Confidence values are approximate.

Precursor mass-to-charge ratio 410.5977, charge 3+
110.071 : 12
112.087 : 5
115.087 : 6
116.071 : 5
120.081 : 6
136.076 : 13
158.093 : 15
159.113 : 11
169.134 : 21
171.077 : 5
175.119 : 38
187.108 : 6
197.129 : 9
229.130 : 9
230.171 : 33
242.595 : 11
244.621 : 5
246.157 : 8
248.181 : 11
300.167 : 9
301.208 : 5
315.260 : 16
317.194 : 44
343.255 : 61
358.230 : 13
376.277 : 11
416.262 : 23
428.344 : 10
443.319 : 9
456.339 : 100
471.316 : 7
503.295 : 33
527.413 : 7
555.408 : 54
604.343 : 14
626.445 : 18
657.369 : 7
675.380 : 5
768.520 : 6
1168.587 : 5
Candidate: [TMT6plex]-LLVATSVAAR (confident, 99%)
Calculated monoisotopic mass: 1228.7706 Da; Mass error: +0.5 ppm; Bonds covered: 9 of 9; Precursor neutral mass: 1228.771 Da; Residues whose order the peaks leave open: none
Assigned peaks: 112.087 immonium R-NH3; 158.093 y1-NH3; 159.113 SV-CO internal; 175.119 y1; 187.108 SV internal; 229.130 y2-NH3; 230.171 cleaved tag; 246.157 y2; 300.167 y3-NH3; 315.260 a1; 317.194 y3; 343.255 b1; 416.262 y4; 428.344 a2; 456.339 b2; 503.295 y5; 527.413 a3; 555.408 b3; 604.343 y6; 626.445 b4; 657.369 y7-H2O; 675.380 y7

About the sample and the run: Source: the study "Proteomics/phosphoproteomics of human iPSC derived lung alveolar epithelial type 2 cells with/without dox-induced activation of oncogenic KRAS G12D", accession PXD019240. The material is from Homo sapiens. Sample details: strain: iPSC line with NKX2-1 GFP and SFTPC tdTomato reporters; material: iPSC-derived alveolar epithelial type 2 cells; genotype: doxycycline-inducible KRAS G12D in AAVS1; extract: whole proteome; tmt mix: doxycycline vs vehicle. The peptides come from proteins digested with trypsin. Source instrument: Q Exactive HF-X. Fragment m/z values are singly charged equivalents where a charge could be assigned, and as recorded otherwise.